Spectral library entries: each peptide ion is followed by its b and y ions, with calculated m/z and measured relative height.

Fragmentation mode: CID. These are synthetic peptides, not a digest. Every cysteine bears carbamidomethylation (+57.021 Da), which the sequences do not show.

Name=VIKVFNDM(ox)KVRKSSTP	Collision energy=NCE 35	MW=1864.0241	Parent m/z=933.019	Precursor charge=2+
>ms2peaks
341.25 (1) b3
440.32 (7) b4
519.28 (5) y5
587.39 (8) b5
639.83 (2) y11++
673.88 (2) b11++
675.38 (11) y6
701.43 (4) b6
713.36 (2) y12++
737.93 (17) b12++
762.90 (11) y13++
774.45 (10) y7
781.45 (5) b13++
816.46 (41) b7
824.96 (15) b14++
826.94 (21) y14++
875.49 (100) b15++
883.49 (15) y15++
902.54 (17) y8
963.50 (3) b8
1049.58 (21) y9
1091.59 (3) b9
1164.60 (5) y10
1190.66 (4) b10
1278.65 (8) y11
1346.76 (5) b11
1425.72 (11) y12
1524.78 (9) y13

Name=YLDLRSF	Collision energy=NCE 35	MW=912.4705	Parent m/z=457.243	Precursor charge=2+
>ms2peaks
166.09 (5) y1
253.12 (3) y2
277.15 (33) b2
374.70 (4) b6++
375.71 (2) y6++
392.18 (9) b3
409.22 (5) y3
505.27 (1) b4
522.30 (11) y4
637.33 (100) y5
661.37 (3) b5
748.40 (6) b6
750.41 (5) y6

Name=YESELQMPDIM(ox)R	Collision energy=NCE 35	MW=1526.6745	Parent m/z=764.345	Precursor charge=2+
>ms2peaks
293.11 (5) b2
322.15 (2) y2
380.15 (3) b3
435.24 (5) y3
509.19 (3) b4
510.25 (2) y8++
550.27 (4) y4
618.29 (12) y10++
622.27 (10) b5
647.32 (100) y5
682.81 (2) y11++
750.33 (20) b6
778.36 (49) y6
881.37 (38) b7
906.42 (24) y7
978.42 (1) b8
1019.50 (11) y8
1093.45 (2) b9
1148.54 (2) y9
1206.53 (3) b10
1235.58 (9) y10
1353.57 (4) b11